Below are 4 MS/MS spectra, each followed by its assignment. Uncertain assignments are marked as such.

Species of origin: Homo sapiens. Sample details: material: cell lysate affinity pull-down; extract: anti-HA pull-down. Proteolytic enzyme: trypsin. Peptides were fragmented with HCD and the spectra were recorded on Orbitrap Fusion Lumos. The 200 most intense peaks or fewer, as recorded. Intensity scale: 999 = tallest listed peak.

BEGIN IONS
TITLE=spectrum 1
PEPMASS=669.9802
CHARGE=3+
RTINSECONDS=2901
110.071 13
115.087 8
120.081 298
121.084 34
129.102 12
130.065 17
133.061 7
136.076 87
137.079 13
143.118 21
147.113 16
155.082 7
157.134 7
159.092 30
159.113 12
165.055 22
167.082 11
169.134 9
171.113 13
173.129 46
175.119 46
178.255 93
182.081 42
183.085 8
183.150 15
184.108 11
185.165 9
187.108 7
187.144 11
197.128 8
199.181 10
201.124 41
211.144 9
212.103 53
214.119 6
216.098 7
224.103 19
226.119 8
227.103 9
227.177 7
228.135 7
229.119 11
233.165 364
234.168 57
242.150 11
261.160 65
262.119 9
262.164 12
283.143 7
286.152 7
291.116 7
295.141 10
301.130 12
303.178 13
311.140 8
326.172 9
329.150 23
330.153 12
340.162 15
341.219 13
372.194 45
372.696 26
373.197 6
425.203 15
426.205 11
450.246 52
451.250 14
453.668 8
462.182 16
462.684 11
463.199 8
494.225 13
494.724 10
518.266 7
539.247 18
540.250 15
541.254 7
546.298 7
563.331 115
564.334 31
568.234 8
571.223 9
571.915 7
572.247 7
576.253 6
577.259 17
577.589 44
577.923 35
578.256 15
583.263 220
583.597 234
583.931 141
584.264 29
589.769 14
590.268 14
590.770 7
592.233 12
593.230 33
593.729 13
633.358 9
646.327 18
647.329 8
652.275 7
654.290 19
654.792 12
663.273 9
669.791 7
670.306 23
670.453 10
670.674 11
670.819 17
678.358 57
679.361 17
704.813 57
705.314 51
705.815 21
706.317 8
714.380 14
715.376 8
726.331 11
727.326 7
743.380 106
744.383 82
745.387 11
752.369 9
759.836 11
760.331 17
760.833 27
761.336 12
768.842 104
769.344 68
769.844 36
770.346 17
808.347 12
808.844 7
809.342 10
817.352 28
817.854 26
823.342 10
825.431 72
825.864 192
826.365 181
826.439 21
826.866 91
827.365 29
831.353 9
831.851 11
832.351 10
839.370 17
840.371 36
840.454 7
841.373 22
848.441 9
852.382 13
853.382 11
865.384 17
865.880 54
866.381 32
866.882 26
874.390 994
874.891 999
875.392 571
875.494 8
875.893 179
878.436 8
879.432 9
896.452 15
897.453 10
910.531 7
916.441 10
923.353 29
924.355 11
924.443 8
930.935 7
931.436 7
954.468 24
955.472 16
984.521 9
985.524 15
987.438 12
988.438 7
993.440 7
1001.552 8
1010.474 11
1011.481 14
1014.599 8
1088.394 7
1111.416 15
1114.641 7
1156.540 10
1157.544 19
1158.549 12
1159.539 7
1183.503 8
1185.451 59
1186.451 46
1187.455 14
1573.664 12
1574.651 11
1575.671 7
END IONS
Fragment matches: {"120.081": "F immonium", "121.084": "F immonium isotope", "175.119": "y_1", "183.150": "int(IP-CO)", "184.108": "int(PN-CO)", "201.124": "int(DI-CO)", "211.144": "int(IP)", "212.103": "int(PN)", "229.119": "int(DI)", "233.165": "a_2", "234.168": "a_2 isotope", "261.160": "b_2", "262.164": "b_2 isotope", "286.152": "y_2-NH3", "303.178": "y_2", "340.162": "int(PNQ)", "450.246": "y_3", "451.250": "y_3 isotope", "546.298": "y_4-NH3", "563.331": "y_4", "564.334": "y_4 isotope", "583.263": "y_14+++", "583.597": "y_14+++ isotope", "583.931": "y_14+++ 2nd isotope", "584.264": "y_14+++ 3rd isotope", "592.233": "int(PNQTE[+21.9819])", "654.290": "y_10++", "654.792": "y_10++ isotope", "663.273": "int(PNQTE[+21.9819]A)", "678.358": "y_5", "679.361": "y_5 isotope", "704.813": "y_11++", "705.314": "y_11++ isotope", "705.815": "y_11++ 2nd isotope", "706.317": "y_11++ 3rd isotope", "759.836": "y_12-H2O++", "760.331": "y_12-NH3++", "760.833": "y_12-NH3++ isotope", "761.336": "y_12-NH3++ 2nd isotope", "768.842": "y_12++", "769.344": "y_12++ isotope", "769.844": "y_12++ 2nd isotope", "770.346": "y_12++ 3rd isotope", "817.352": "y_13-NH3++", "817.854": "y_13-NH3++ isotope", "825.431": "y_6", "825.864": "y_13++", "826.365": "y_13++ isotope", "826.439": "y_6 isotope", "826.866": "y_13++ 2nd isotope", "827.365": "y_13++ 3rd isotope", "852.382": "b_7", "853.382": "b_7 isotope", "865.384": "y_14-H2O++", "865.880": "y_14-NH3++", "866.381": "y_14-NH3++ isotope", "866.882": "y_14-NH3++ 2nd isotope", "874.390": "y_14++", "874.891": "y_14++ isotope", "875.392": "y_14++ 2nd isotope", "875.893": "y_14++ 3rd isotope", "930.935": "y_15++", "931.436": "y_15++ isotope", "954.468": "y_7", "955.472": "y_7 isotope", "1156.540": "y_9", "1183.503": "b_10"}
What it could be:
#1 FIPNQTEAMEFDIFQR, carrying a sodium ion in place of a proton (+21.982 Da) at an undetermined site (90%)

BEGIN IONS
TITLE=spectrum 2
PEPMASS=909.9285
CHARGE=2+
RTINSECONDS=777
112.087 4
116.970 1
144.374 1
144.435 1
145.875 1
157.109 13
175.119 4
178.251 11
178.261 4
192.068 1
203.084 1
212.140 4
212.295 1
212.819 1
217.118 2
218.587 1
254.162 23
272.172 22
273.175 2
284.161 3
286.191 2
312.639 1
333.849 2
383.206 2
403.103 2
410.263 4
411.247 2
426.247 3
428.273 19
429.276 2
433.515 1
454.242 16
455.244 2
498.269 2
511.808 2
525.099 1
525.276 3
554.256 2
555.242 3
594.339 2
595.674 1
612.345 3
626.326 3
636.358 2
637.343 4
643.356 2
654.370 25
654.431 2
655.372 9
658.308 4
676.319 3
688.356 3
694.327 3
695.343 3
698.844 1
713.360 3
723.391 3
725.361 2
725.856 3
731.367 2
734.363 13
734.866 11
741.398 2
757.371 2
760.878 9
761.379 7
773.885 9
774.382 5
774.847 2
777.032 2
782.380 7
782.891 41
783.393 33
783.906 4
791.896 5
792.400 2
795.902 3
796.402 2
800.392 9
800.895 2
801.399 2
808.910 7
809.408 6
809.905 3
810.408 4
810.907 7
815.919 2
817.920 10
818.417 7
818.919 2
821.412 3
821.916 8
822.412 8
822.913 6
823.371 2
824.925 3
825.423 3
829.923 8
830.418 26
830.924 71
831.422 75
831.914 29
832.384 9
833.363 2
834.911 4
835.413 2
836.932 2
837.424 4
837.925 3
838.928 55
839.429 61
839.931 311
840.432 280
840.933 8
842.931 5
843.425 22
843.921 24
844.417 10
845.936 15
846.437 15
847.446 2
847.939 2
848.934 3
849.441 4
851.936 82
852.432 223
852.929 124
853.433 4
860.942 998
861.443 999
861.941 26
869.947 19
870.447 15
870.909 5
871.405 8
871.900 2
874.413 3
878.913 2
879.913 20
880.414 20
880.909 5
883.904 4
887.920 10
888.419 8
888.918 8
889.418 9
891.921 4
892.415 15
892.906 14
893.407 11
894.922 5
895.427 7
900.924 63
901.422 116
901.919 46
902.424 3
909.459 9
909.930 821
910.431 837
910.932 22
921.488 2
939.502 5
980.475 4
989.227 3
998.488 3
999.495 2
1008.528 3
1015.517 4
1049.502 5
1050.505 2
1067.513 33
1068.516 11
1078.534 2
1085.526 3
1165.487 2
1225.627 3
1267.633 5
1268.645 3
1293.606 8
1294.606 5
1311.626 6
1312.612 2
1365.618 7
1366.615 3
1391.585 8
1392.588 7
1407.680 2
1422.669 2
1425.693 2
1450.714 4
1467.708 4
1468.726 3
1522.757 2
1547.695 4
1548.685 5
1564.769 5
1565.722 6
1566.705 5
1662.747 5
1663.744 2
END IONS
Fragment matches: {"112.087": "R-NH3 immonium", "157.109": "y_1-H2O", "175.119": "y_1", "254.162": "b_2", "272.172": "y_2", "273.175": "y_2 isotope", "383.206": "int(PER)", "410.263": "y_3-H2O", "411.247": "y_3-NH3", "426.247": "a_4", "428.273": "y_3", "429.276": "y_3 isotope", "454.242": "b_4", "455.244": "b_4 isotope", "525.276": "b_5", "626.326": "b_6", "636.358": "y_5-H2O", "637.343": "y_5-NH3", "654.370": "y_5", "655.372": "y_5 isotope", "695.343": "b_7-H2O", "698.844": "y_13-H3PO4++", "713.360": "b_7", "723.391": "y_6-H3PO4", "725.361": "b_14-H3PO4++", "734.363": "y_14-H3PO4++", "734.866": "y_14-H3PO4++ isotope", "773.885": "b_15-H3PO4++", "774.382": "b_15-H3PO4++ isotope", "782.380": "b_8-H2O", "782.891": "y_15-H3PO4++", "783.393": "y_15-H3PO4++ isotope", "800.392": "b_8", "801.399": "b_8 isotope", "823.371": "y_15-NH3++", "860.942": "p-H3PO4++", "861.443": "p-H3PO4++ isotope", "861.941": "p-H3PO4++ 2nd isotope", "900.924": "p-H2O++", "901.422": "p-NH3++", "901.919": "p-NH3++ isotope", "902.424": "p-NH3++ 2nd isotope", "909.930": "p++", "910.431": "p++ isotope", "910.932": "p++ 2nd isotope", "921.488": "y_8-H3PO4", "980.475": "b_10-H2O", "998.488": "b_10", "999.495": "b_10 isotope", "1008.528": "y_9-H3PO4", "1067.513": "b_11-H3PO4", "1068.516": "b_11-H3PO4 isotope", "1165.487": "b_11", "1267.633": "y_12-H3PO4", "1268.645": "y_12-H3PO4 isotope", "1293.606": "b_13-H3PO4", "1294.606": "b_13-H3PO4 isotope", "1365.618": "y_12", "1366.615": "y_12 isotope", "1391.585": "b_13", "1392.588": "b_13 isotope", "1467.708": "y_14-H3PO4", "1547.695": "b_14", "1548.685": "y_14-NH3", "1564.769": "y_15-H3PO4", "1662.747": "y_15", "1663.744": "y_15 isotope"}
What it could be:
#1 RPAEATSSPTS[+79.9663]PERPR (40%)
#2 RPAEATSS[+79.9663]PTSPERPR (30%)
#3 RPAEATS[+79.9663]SPTSPERPR (10%)
#4 another sequence or form (20%)

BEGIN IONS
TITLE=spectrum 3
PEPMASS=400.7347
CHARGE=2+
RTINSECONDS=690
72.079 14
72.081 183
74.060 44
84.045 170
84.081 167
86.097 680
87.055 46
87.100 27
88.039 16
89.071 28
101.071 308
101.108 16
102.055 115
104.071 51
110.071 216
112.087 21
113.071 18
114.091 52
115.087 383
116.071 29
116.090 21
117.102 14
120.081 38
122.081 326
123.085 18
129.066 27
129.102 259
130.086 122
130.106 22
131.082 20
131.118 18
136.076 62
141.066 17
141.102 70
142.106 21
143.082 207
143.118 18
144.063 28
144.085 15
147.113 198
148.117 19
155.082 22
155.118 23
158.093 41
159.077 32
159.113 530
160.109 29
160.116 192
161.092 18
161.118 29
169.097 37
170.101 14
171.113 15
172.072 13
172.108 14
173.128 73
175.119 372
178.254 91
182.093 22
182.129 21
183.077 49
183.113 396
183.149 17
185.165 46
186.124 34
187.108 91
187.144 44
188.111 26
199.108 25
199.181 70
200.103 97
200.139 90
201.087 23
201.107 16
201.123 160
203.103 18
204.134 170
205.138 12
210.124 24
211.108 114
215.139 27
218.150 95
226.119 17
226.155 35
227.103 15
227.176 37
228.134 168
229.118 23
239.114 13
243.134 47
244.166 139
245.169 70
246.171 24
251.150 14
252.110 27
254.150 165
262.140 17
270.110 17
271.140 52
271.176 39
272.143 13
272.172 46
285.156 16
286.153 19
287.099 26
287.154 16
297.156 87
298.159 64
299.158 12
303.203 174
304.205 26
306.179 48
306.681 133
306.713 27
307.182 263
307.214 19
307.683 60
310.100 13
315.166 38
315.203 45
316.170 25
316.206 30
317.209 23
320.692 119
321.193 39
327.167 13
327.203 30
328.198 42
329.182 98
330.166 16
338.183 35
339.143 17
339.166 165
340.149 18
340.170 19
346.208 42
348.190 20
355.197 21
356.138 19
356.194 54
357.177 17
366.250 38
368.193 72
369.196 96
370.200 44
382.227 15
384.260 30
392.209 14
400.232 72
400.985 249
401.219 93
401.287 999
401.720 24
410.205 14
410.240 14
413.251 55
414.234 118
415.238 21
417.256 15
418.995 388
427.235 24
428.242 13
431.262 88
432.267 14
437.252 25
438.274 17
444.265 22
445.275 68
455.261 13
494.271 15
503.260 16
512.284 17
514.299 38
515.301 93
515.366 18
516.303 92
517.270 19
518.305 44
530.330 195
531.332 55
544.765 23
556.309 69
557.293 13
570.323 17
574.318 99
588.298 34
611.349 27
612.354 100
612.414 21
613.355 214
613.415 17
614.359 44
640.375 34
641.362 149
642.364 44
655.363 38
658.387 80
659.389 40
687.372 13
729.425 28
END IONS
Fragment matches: {"72.081": "V immonium", "84.045": "Q-NH3 immonium", "84.081": "K-NH3 immonium", "101.071": "Q immonium", "101.108": "K immonium", "115.087": "a_2", "116.090": "a_2 isotope", "129.102": "y_1-H2O", "130.086": "y_1-NH3", "130.106": "y_1-H2O isotope", "143.082": "b_2", "144.085": "b_2 isotope", "147.113": "y_1", "148.117": "y_1 isotope", "186.124": "y_2-H2O", "187.108": "y_2-NH3", "188.111": "y_2-NH3 isotope", "204.134": "y_2", "205.138": "y_2 isotope", "271.140": "b_3", "272.143": "b_3 isotope", "285.156": "int(QVG)", "303.203": "y_3", "304.205": "y_3 isotope", "327.203": "int(VQV)", "356.194": "int(QVQ)", "413.251": "y_4-H2O", "414.234": "y_4-NH3", "415.238": "y_4-NH3 isotope", "431.262": "y_4", "432.267": "y_4 isotope", "455.261": "int(QVQV)", "530.330": "y_5", "531.332": "y_5 isotope", "641.362": "y_6-NH3", "642.364": "y_6-NH3 isotope", "658.387": "y_6", "659.389": "y_6 isotope", "729.425": "y_7"}
What it could be:
#1 AAQVQVGK (99%)
Modifications: none
Formula: C34H61N11O11
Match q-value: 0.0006

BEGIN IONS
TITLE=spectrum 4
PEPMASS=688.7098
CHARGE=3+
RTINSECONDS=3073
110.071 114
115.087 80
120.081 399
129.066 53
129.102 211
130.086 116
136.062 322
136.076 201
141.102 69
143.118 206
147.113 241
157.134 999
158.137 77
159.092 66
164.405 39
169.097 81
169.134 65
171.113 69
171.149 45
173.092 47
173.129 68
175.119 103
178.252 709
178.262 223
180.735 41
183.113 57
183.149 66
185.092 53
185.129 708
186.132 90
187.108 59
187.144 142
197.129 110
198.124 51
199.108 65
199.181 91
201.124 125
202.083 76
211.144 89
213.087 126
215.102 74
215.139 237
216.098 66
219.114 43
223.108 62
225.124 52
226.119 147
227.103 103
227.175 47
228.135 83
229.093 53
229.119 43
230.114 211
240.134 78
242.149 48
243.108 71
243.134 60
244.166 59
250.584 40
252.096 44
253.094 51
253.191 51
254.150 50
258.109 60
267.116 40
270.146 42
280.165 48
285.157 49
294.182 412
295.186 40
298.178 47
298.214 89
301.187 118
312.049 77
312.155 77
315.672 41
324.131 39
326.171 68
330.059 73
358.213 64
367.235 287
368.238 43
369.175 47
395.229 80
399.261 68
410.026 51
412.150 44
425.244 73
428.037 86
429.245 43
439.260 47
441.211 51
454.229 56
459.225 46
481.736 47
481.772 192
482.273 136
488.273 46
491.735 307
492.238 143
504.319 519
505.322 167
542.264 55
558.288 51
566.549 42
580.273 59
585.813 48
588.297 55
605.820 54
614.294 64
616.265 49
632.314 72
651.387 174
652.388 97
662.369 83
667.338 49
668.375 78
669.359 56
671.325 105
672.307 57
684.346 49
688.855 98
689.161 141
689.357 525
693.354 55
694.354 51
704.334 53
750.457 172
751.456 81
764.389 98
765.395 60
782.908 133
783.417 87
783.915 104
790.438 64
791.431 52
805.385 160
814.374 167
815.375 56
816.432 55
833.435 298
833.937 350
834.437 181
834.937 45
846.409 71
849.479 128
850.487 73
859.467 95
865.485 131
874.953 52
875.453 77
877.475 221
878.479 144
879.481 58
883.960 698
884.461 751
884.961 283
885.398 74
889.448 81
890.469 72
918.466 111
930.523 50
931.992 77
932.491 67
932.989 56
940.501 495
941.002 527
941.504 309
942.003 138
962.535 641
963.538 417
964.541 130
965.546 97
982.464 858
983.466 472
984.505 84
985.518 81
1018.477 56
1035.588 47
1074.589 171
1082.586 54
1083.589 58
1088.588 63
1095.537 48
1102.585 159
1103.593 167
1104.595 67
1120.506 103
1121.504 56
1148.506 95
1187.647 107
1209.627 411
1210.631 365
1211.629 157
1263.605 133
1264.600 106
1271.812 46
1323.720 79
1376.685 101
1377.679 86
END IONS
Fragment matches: none made
What it could be: unidentified